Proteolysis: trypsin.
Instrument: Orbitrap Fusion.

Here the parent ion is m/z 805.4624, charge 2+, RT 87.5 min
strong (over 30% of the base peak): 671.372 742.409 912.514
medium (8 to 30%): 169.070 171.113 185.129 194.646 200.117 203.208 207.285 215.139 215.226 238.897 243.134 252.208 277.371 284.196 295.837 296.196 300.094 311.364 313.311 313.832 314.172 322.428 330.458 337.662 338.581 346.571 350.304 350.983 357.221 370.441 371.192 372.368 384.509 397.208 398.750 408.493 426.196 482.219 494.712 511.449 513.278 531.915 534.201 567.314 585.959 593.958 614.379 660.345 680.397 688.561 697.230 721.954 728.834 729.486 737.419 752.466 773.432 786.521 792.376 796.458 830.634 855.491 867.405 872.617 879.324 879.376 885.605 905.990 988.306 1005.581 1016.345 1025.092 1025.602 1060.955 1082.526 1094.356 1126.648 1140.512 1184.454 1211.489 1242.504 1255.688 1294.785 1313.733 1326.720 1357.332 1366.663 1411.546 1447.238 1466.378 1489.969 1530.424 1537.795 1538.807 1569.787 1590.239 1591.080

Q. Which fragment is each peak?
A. 671.37 -> y7, 742.41 -> y8, 855.49 -> y9, 912.51 -> y10, 1025.60 -> y11, 1126.65 -> y12, 1255.69 -> y13, 1326.72 -> y14, 171.11 -> b2, 284.20 -> b3, 567.31 -> b6-H2O, 680.40 -> b7-H2O, 737.42 -> b8-H2O, 796.46 -> prec-H2O^2+, 314.17 -> int. IAE, 371.19 -> int. ATTP

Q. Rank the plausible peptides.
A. VAIAETLGLAPGATTPK
Posterior probability: 99%

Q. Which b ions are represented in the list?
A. b2 and b3.

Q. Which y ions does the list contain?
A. y7, y8, y9, y10, y11, y12, y13 and y14.